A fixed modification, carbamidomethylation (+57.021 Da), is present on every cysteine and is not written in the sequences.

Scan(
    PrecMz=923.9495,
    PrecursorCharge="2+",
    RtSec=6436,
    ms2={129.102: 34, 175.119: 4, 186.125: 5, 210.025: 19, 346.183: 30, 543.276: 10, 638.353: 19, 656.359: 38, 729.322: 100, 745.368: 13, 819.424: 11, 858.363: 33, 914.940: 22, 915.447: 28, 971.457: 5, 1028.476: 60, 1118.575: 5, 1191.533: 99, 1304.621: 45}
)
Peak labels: 175.119 = y1; 346.183 = y3; 729.322 = y7; 858.363 = y8; 971.457 = y9; 1028.476 = y10; 1191.533 = y11; 1304.621 = y12; 745.368 = y14^2; 543.276 = b5; 656.359 = b6; 819.424 = b7; 1118.575 = b10; 638.353 = b6-18; 914.940 = precursor-18^2; 915.447 = precursor-17^2; 186.125 = internal GK
Top candidate: ELDGKIYGIEPGNDGNR
Reliability: 99%
Mods: none | Precursor error: -0.7 ppm | Share of listed intensity explained: 91% | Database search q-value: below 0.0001 | Organism: Pseudomonas putida

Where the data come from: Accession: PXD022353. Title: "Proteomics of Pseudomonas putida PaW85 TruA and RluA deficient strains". Sample: Pseudomonas putida KT2440. The sample: strain: PaW85 (KT2440 isogenic); material: whole cells; genotype: rluA deletion; medium: M9 glucose + casamino acids; time: mid-log phase. The peptides result from digestion with trypsin. The measurements were made on LTQ Orbitrap XL.